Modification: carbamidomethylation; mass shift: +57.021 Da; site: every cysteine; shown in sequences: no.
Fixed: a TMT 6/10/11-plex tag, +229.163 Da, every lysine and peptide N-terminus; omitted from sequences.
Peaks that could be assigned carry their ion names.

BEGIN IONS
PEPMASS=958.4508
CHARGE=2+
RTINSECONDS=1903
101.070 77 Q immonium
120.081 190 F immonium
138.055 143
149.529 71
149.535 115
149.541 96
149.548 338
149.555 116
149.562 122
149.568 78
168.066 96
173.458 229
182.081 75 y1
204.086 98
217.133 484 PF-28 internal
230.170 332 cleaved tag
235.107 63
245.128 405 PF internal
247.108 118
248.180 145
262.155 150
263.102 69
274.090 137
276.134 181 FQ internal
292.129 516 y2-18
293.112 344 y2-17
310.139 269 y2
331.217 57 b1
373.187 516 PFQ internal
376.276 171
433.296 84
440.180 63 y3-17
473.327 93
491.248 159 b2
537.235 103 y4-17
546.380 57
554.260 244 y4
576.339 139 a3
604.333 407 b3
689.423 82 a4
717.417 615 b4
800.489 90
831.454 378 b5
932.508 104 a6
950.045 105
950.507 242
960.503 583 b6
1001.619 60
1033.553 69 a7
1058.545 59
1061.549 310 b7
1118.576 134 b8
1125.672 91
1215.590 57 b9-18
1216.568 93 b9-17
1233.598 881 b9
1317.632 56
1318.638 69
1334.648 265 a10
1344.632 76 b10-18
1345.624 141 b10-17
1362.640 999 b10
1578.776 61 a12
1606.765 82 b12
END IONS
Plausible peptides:
  TCLLNETGDEPFQY, 0.99
Monoisotopic mass: 1914.8872 Da
Precursor mass error: -0.1 ppm
Explained intensity: 74%
Species: Homo sapiens
Observed mass: 1914.887 Da

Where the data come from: Source species: Homo sapiens. Recorded for this sample: material: sperm from semen; clinical group: normal. The peptides come from proteins digested with trypsin. Spectra were acquired by HCD fragmentation; the instrument was Orbitrap Fusion.